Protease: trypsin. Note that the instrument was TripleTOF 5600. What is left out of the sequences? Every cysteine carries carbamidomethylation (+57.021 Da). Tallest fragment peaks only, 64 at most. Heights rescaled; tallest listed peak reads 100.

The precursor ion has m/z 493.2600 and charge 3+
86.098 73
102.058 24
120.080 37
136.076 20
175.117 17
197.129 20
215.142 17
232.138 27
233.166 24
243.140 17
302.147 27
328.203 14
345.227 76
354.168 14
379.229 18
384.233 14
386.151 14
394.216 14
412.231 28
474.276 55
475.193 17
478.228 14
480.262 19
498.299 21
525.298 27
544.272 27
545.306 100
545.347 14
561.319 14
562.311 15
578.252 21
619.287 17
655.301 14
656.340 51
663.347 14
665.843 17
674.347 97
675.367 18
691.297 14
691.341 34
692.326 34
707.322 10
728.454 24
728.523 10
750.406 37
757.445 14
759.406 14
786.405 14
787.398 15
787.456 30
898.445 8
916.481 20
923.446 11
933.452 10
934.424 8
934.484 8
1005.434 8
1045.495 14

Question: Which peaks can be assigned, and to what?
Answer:
175.117 y1
232.138 y2
345.227 y3
474.276 y4
545.306 y5
674.347 y6
394.216 y7^2
916.481 y8
691.341 b6
933.452 b8
328.203 y3-NH3
656.340 y6-H2O
544.272 b5-H2O
786.405 b7-H2O
233.166 a2
86.098 imm. L/I
120.080 imm. F

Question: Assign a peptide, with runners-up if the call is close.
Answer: IFTAEELEAEIGR (confidence 98%)

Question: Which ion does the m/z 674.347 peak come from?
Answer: Peak m/z 674.347 -> y6: the last 6 residues (EAEIGR), charge 1+.

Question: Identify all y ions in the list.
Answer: y1, y2, y3, y4, y5, y6, y7 and y8.

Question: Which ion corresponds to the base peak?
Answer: The peak at m/z 545.306 belongs to y5, i.e. the last 5 residues (AEIGR), charge 1+.